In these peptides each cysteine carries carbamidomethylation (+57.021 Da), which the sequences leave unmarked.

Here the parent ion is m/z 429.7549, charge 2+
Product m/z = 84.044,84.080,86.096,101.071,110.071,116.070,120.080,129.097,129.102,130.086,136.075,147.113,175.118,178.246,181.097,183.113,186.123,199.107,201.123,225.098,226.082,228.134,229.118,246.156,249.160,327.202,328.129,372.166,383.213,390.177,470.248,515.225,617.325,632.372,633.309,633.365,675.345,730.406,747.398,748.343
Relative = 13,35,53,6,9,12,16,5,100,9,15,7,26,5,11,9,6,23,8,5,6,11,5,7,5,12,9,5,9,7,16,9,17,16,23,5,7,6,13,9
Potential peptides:
* KIIEEAR	95%
Modified residues: none
Theoretical neutral mass: 857.4971 Da
Precursor mass error: -2.1 ppm
Share of listed intensity explained: 27%
Backbone bonds with an ion: 4 of 6
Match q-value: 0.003
Observed mass: 857.495 Da
Order not shown by the fragments: I3-E5
Identified fragments:
- 86.096: imm L/I
- 84.080: imm K-NH3
- 175.118: y1+
- 617.325: y5+
- 84.044: imm E-H2O
- 246.156: y2+
- 730.406: y6+

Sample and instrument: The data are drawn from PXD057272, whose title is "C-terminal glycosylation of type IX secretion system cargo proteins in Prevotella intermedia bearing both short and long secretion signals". Taxonomy: Prevotella intermedia ATCC 25611 = DSM 20706. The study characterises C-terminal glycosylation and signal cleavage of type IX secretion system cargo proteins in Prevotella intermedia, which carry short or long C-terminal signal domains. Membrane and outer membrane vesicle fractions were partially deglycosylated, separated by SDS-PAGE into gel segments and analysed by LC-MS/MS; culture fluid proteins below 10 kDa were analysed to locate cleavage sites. Conditions of this sample: strain: ATCC 25611; medium: brain-heart infusion and tryptic soy broth with hemin, vitamin K and cysteine; time: 24 h growth. The proteins had been digested by trypsin. MS/MS on Orbitrap Fusion Lumos, fragmentation by HCD.